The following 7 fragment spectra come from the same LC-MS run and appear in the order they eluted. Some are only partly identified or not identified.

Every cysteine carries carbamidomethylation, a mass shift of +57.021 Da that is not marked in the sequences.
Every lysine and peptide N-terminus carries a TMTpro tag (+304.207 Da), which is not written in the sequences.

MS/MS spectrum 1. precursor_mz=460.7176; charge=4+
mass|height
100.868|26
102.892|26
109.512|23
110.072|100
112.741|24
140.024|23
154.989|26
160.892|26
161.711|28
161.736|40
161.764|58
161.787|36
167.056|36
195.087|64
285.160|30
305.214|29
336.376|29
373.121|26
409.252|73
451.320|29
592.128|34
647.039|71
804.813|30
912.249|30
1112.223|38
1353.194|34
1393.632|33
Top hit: unknown

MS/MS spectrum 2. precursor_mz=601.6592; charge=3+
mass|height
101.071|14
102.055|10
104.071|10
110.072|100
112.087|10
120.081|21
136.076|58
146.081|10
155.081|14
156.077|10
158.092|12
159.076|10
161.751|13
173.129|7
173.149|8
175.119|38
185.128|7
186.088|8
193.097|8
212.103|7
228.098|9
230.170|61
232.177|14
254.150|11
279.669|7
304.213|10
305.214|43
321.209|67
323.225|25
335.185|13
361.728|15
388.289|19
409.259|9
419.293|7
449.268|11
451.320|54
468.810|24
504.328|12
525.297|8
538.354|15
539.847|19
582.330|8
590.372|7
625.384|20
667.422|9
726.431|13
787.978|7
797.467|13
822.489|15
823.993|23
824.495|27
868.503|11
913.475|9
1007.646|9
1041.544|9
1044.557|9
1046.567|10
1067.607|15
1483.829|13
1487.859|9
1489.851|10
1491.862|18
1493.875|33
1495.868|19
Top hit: no reliable match

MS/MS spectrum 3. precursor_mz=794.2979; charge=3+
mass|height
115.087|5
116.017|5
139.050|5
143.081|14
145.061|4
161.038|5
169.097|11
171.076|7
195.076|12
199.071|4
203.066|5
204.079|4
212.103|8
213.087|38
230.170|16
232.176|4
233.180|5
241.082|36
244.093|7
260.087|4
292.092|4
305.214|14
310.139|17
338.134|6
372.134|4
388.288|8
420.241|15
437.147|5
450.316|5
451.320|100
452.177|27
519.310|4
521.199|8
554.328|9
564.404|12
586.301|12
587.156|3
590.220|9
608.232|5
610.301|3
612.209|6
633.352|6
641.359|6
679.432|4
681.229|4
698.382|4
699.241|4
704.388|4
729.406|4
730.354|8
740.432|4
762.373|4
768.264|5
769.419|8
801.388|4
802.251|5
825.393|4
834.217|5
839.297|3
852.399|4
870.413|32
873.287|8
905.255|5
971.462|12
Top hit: none found

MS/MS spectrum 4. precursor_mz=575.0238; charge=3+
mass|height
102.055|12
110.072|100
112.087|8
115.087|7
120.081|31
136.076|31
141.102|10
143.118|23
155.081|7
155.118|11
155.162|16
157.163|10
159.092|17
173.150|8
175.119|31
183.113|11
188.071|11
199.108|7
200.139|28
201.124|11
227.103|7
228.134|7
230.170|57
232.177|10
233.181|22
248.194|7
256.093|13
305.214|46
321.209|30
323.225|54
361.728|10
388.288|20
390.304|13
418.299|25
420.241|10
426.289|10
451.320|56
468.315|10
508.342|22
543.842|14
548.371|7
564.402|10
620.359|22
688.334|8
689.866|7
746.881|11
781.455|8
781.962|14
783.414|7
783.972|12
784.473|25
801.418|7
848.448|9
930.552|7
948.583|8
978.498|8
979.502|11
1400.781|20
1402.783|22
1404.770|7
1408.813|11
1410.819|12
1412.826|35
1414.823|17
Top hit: LSDYKGK
Confidence: 75%
Could also be: none of these - 25%
Annotation: 451.320 (y1); 508.342 (y2); 418.299 (b1); 620.359 (b3); 783.414 (b4); 543.842 (y4-NH3^2+); 390.304 (a1); 136.076 (Y immonium); 305.214 (tag ion)

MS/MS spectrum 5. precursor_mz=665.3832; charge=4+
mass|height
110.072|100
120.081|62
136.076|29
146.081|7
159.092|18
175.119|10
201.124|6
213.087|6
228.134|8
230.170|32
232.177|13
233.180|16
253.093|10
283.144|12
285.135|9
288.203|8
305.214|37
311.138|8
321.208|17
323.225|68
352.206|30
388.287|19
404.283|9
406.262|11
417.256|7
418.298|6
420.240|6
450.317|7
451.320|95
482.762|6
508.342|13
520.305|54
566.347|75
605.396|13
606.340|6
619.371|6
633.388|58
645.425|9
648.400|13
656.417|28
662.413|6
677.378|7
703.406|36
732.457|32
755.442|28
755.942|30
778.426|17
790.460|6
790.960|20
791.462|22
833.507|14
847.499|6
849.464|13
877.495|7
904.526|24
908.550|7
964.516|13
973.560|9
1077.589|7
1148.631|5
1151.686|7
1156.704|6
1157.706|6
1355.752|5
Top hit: unassigned

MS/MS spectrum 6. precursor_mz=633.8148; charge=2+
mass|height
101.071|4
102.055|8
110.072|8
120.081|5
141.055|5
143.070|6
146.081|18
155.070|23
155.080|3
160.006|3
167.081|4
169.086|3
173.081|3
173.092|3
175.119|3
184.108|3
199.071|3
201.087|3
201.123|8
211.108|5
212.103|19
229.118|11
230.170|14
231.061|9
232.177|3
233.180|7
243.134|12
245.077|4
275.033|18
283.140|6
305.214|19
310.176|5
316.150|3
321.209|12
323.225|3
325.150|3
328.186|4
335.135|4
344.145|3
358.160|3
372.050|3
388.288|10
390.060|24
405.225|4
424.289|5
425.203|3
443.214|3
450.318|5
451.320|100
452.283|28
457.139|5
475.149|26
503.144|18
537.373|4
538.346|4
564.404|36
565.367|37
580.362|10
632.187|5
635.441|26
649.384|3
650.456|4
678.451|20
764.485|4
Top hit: no confident match

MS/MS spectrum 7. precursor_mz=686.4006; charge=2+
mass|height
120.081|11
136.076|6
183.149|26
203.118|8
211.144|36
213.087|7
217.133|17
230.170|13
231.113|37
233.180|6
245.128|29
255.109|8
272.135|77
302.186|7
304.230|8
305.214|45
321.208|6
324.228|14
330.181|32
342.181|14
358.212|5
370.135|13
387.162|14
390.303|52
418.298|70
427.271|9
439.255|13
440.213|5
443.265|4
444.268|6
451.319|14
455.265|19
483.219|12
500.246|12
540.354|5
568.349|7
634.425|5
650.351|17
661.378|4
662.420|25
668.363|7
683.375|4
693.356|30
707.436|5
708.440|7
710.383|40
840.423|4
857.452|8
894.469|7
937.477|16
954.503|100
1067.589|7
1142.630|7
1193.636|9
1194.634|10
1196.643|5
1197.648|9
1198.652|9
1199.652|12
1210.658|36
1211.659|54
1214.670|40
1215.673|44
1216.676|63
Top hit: unassigned

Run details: Species sampled: Homo sapiens. The sample: strain: PC3; fraction: 18. Proteolysis: trypsin. Precursors were fragmented using HCD; instrument: Q Exactive.